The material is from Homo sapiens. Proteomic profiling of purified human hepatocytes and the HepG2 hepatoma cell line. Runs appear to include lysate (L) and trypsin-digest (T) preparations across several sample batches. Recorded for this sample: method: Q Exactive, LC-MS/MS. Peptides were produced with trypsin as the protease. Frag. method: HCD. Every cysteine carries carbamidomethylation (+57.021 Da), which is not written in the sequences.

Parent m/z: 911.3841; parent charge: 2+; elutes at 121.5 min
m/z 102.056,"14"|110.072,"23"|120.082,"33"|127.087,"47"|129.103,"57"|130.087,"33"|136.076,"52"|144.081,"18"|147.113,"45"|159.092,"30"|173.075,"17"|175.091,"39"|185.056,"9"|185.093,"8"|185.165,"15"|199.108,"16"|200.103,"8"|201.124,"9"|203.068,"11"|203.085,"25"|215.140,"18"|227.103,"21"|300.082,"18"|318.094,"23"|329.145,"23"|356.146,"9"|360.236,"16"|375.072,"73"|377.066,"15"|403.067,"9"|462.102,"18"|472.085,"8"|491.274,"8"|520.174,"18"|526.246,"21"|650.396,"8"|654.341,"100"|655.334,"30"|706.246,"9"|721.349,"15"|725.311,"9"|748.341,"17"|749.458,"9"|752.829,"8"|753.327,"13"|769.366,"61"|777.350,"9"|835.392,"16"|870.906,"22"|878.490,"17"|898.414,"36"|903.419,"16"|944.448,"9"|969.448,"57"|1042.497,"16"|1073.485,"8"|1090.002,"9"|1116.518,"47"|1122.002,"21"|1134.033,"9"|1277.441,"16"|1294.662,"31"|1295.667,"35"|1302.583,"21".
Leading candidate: AMDSDWFAEN[+0.9840]YMGRK - 99%
PTMs: deamidation on N10
Formula: C79H112N20O26S2
Calculated monoisotopic mass: 1820.7498 Da
Precursor mass error: +2.1 ppm
Cleavages seen: 11 of 14
Protein match: Trifunctional enzyme subunit beta, mitochondrial (HADHB, P55084)
Position in protein: 392-406
Species: Homo sapiens
Precursor neutral mass: 1820.754 Da
Peaks accounted for: y1 147.11; y3 360.24; y4 491.27; y5 654.34; y6 769.37; y7 898.41; y8 969.45; y9 1116.52; y10 1302.58; y12²⁺ 752.83; b2 203.09; b5 520.17; b6 706.25; y1-H2O 129.10; y1-NH3 130.09; a2 175.09; int(DS-H2O) 185.06; int(DS) 203.07; int(DSD-H2O) 300.08; int(DSD) 318.09; Imm-E 102.06; Imm-F 120.08; Imm-Y 136.08; Imm-W 159.09; y12²⁺ M+1 753.33